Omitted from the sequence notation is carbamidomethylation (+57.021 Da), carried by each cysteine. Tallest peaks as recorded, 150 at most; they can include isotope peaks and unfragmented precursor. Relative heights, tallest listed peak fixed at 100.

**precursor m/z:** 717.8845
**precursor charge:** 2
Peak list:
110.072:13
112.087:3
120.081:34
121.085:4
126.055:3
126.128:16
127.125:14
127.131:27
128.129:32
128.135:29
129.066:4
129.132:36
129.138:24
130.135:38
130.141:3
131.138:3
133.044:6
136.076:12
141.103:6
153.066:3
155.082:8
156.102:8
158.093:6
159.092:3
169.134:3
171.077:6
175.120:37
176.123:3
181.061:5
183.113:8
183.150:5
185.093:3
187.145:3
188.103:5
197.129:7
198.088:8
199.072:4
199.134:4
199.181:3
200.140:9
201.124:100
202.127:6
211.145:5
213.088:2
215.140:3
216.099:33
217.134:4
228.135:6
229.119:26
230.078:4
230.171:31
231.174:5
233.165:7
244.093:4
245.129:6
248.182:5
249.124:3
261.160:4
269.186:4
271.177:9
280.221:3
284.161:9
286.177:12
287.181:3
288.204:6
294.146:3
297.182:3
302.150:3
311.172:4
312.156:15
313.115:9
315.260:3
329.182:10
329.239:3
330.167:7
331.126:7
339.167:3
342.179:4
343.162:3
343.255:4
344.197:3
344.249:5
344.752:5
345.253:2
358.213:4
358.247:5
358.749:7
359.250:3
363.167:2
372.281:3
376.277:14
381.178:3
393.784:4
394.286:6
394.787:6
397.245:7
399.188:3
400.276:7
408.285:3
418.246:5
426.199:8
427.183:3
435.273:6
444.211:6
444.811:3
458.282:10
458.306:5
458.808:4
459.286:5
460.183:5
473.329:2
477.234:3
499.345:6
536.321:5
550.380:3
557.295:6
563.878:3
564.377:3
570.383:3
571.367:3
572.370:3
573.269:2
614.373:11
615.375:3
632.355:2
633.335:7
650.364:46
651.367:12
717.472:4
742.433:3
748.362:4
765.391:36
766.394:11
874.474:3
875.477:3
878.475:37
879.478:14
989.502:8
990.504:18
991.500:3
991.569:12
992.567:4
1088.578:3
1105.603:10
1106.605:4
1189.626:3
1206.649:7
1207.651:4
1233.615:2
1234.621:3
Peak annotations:
201.12 a_2
650.36 y_5
878.48 y_7
175.12 y_1
765.39 y_6
120.08 imm F
216.10 int(TN)
229.12 b_2
312.16 b_3-H2O
879.48 y_7 isotope
991.57 y_8
651.37 y_5 isotope
766.39 y_6 isotope
329.18 int(ITN)
1105.60 y_9
271.18 y_2-NH3
313.12 int(N(deam)NT-H2O)
200.14 int(NL-CO)
198.09 int(TN-H2O)
426.20 b_4-H2O
233.17 int(FI-CO)
331.13 int(N(deam)NT)
1206.65 y_10
633.34 y_5-NH3
330.17 b_3
197.13 int(IT-H2O)
202.13 a_2 isotope
557.30 b_5
228.14 int(NL)
444.21 b_4
158.09 y_1-NH3
288.20 y_2
435.27 y_3
188.10 int(TN-CO)
418.25 y_3-NH3
536.32 y_4
261.16 int(FI)
1106.61 y_9 isotope
992.57 y_8 isotope
1207.65 y_10 isotope
311.17 int(ITN-H2O)
230.08 int(N(deam)N)
748.36 y_6-NH3
121.09 imm F isotope
1189.63 y_10-NH3
343.16 int(IN(deam)N)
427.18 b_4-NH3
249.12 int(TF)
187.15 int(IT-CO)
1088.58 y_9-NH3
176.12 y_1 isotope
215.14 int(IT)
112.09 imm R-NH3
363.17 int(NTF)
632.36 y_5-H2O
Interpretation: DITNLIN(deam)NTFIR (confidence 99%)
Chemical formula: C63H103N17O21
Calculated mass: 1433.7514 Da
Precursor error: +2.1 ppm
Bond coverage: 10 of 11
From protein: Sortilin (Sort1, Q6PHU5)
Organism: Mus musculus
Stretches of unproven order: D1-I2

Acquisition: Species of origin: Mus musculus. Sample conditions: strain: C57BL/6J; material: pancreatic islets.